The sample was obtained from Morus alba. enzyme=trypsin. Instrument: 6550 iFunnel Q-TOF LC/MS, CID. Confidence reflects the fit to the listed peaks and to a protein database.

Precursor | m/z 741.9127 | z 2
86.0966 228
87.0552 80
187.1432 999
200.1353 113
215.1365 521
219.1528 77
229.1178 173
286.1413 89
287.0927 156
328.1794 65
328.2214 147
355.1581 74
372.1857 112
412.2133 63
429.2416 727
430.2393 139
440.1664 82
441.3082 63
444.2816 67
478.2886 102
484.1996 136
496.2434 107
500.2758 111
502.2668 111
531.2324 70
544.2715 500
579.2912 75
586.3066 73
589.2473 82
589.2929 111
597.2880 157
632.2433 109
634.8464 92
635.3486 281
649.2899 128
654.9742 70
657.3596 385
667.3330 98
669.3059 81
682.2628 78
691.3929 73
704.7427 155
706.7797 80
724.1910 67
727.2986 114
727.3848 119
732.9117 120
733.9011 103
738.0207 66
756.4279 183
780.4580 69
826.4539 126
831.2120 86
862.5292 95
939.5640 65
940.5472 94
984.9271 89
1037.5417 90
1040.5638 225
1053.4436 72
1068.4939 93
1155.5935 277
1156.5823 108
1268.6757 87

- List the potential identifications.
  TILDGNLVIDPANK
Reliability: 0.99

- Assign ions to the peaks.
  429.2416 is y4+; 544.2715 is y5+; 657.3596 is y6+; 756.4279 is y7+; 1040.5638 is y10+; 1155.5935 is y11+; 1268.6757 is y12+; 634.8464 is y12++; 691.3929 is y13++; 215.1365 is b2+; 328.2214 is b3+; 500.2758 is b5+; 727.3848 is b7+; 826.4539 is b8+; 939.5640 is b9+; 412.2133 is y4-NH3+; 597.2880 is b6-NH3+; 1037.5417 is b10-NH3+; 187.1432 is a2+; 732.9117 is p-H2O++; 229.1178 is int LD; 86.0966 is imm. L/I; 87.0552 is imm. N